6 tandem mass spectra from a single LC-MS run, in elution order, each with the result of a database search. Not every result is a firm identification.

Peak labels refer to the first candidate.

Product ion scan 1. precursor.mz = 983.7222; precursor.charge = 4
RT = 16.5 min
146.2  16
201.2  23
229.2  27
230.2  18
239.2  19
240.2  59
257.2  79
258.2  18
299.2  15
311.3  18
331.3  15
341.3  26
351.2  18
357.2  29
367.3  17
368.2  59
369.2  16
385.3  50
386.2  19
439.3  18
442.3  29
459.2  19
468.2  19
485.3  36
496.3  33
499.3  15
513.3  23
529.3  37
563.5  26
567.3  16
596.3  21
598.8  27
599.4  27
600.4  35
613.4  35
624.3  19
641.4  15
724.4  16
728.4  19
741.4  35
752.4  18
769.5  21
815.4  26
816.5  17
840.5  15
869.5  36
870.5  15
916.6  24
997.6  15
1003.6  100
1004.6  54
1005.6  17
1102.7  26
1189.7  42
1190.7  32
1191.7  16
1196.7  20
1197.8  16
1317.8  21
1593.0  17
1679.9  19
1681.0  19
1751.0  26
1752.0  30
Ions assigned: 1003.6 (y10) | 1004.6 (y10 isotope) | 1189.7 (y12) | 529.3 (y5) | 869.5 (b7) | 485.3 (b4) | 600.4 (y6) | 741.4 (b6) | 613.4 (b5) | 1190.7 (y12 isotope) | 1752.0 (y18 isotope) | 442.3 (y4) | 357.2 (b3) | 598.8 (b10++) | 229.2 (b2) | 815.4 (y8) | 1102.7 (y11) | 341.3 (y3) | 1751.0 (y18) | 563.5 (b9++) | 916.6 (y9) | 201.2 (a2) | 596.3 (b5-NH3) | 1317.8 (y13) | 1196.7 (b10) | 1679.9 (y17) | 468.2 (b4-NH3) | 1681.0 (y17 isotope) | 728.4 (y7) | 816.5 (y8 isotope) | 724.4 (b6-NH3) | 1197.8 (b10 isotope) | 840.5 (y17++ or y25-H2O+++) | 499.3 (b8++) | 997.6 (b8) | 870.5 (b7 isotope)
Call: VEQQQQQQQAVVSDQQQTVASSSTQSVSTSQASTGHK as its M+1 isotope (prob. 0.98)
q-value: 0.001

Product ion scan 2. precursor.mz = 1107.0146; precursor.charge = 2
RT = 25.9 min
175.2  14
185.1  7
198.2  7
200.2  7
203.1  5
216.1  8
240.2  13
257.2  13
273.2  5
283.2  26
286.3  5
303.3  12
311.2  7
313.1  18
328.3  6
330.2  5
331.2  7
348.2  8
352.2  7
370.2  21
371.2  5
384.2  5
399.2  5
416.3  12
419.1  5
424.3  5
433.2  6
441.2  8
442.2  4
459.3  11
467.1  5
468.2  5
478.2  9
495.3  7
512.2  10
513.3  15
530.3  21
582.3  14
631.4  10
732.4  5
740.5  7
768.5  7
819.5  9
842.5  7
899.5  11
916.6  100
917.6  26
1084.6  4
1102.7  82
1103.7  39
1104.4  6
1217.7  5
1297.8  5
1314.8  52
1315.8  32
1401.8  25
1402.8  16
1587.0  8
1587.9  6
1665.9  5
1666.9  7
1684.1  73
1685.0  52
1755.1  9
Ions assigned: 916.6 (y8) | 1102.7 (y9) | 1684.1 (y15) | 1685.0 (y15 isotope) | 1314.8 (y11) | 1103.7 (y9 isotope) | 1315.8 (y11 isotope) | 917.6 (y8 isotope) | 1401.8 (y12) | 530.3 (b5) | 313.1 (b3-H2O) | 1402.8 (y12 isotope) | 513.3 (b5-NH3) | 175.2 (y1) | 303.3 (y2) | 416.3 (y3) | 899.5 (b9) | 459.3 (b4) | 631.4 (y5) | 512.2 (b5-H2O) | 1755.1 (y16) | 819.5 (y7) | 441.2 (b4-H2O) | 1587.0 (y14) | 842.5 (y15++) | 331.2 (b3) | 1666.9 (y15-NH3) | 185.1 (b2-H2O) | 1587.9 (y14 isotope) | 732.4 (y6) | 1217.7 (y10) | 203.1 (b2) | 1665.9 (y15-H2O) | 286.3 (y2-NH3) | 1084.6 (y9-H2O)
Call: N(+0.98)SQQAPGQSPDWPSTSQIQR (prob. 0.90)
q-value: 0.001

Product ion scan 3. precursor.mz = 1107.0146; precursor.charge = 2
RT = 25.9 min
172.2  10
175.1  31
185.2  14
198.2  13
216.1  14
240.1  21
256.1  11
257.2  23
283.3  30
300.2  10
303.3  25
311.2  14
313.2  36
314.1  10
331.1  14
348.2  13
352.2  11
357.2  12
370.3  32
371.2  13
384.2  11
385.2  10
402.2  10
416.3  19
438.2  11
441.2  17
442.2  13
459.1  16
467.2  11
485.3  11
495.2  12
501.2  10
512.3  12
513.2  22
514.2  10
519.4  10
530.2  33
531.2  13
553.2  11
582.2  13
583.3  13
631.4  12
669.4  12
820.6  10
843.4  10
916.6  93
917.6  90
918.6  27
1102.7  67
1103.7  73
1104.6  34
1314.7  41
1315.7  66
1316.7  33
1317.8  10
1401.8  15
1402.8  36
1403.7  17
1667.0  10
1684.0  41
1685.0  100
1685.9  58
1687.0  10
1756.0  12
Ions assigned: 916.6 (y8) | 1102.7 (y9) | 1684.0 (y15) | 1314.7 (y11) | 313.2 (b3-H2O) | 530.2 (b5) | 175.1 (y1 or a2) | 303.3 (y2) | 513.2 (b5-NH3) | 416.3 (y3) | 441.2 (b4-H2O) | 459.1 (b4) | 1401.8 (y12) | 331.1 (b3) | 185.2 (b2-H2O) | 531.2 (b5 isotope) | 512.3 (b5-H2O) | 631.4 (y5) | 514.2 (b5-NH3 isotope)
Call: N(+0.98)SQQAPGQSPDWPSTSQIQR (prob. 0.85) or NSQ(+0.98)QAPGQSPDWPSTSQIQR (prob. 0.10)
These differ only in where the modification sits.

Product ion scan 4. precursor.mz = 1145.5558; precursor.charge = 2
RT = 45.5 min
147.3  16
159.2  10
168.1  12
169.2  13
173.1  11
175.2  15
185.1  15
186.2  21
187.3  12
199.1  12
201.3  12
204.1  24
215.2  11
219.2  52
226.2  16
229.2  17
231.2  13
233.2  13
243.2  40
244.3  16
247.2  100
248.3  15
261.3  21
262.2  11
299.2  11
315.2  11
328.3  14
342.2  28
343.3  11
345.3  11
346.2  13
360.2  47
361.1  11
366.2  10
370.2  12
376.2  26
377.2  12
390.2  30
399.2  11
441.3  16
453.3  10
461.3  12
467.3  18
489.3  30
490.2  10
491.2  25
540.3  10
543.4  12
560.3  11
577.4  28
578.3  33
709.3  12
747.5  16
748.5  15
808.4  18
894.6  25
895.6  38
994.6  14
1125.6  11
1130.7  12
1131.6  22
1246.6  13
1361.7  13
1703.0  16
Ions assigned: 247.2 (b2) | 219.2 (a2) | 360.2 (b3) | 895.6 (y8) | 578.3 (y5) | 489.3 (b4) | 342.2 (b3-H2O) | 376.2 (y3) | 491.2 (y4) | 1131.6 (y10) | 229.2 (b2-H2O) | 147.3 (y1) | 1703.0 (y16) | 748.5 (y7) | 994.6 (y9) | 1361.7 (y12) | 1246.6 (y11) | 461.3 (a4) | 262.2 (y2) | 560.3 (y5-H2O or a5) | 361.1 (b3 isotope) | 490.2 (b4 isotope)
Call: VFLEVGNAVDDHVFGISN(+0.98)NDK (prob. 0.50) or VFLEVGNAVDDHVFGISNN(+0.98)DK (prob. 0.45)
These differ only in where the modification sits.

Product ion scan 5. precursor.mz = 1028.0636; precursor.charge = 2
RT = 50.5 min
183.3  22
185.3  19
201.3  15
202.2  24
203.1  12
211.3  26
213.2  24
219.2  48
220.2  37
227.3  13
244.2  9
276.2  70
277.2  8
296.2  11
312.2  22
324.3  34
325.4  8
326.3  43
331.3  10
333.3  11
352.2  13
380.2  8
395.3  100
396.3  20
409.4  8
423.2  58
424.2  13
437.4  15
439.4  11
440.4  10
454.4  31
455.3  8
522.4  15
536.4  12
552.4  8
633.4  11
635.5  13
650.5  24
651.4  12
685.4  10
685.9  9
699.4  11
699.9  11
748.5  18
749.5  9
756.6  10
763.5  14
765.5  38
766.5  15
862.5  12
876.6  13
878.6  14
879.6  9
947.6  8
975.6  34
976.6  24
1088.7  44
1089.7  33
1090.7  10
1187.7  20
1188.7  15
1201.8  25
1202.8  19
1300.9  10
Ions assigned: 395.3 (a4) | 276.2 (b3) | 423.2 (b4) | 219.2 (b2) | 202.2 (y2-H2O or b2-NH3) | 1187.7 (b11) | 748.5 (b7) | 1188.7 (b11 isotope) | 876.6 (b8) | 424.2 (b4 isotope) | 699.4 (b13++) | 333.3 (y3) | 633.4 (b6) | 749.5 (b7 isotope)
Call: AM(+15.99)GFPLDKPVDPLLLVLSN (prob. 0.99)
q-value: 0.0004

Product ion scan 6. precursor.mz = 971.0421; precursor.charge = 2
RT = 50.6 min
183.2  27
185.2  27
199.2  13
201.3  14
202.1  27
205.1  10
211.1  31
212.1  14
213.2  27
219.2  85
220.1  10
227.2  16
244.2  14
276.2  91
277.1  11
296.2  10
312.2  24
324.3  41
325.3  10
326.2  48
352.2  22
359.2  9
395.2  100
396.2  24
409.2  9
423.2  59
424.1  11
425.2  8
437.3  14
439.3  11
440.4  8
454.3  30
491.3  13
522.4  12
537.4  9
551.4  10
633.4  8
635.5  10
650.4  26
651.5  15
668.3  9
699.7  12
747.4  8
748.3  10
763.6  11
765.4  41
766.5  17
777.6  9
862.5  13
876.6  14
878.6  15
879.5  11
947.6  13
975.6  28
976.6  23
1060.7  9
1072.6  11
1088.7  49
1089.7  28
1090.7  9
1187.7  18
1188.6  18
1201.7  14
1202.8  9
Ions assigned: 395.2 (a4) | 276.2 (b3) | 219.2 (y2 or b2) | 423.2 (b4) | 1187.7 (b11) | 876.6 (b8) | 424.1 (b4 isotope) | 1072.6 (b10) | 748.3 (b7) | 633.4 (b6)
Call: AM(+15.99)GFPLDKPVDPLLLVLS (prob. 0.99)
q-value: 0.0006

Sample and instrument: Species: Apis mellifera. The sample: material: hemocytes; extract: cell-surface tryptic shaving peptides. Digestion was done with trypsin. Recorded with HCD fragmentation (instrument: Orbitrap Exploris 240). Fragments were measured at unit resolution, so match them within 0.5 m/z.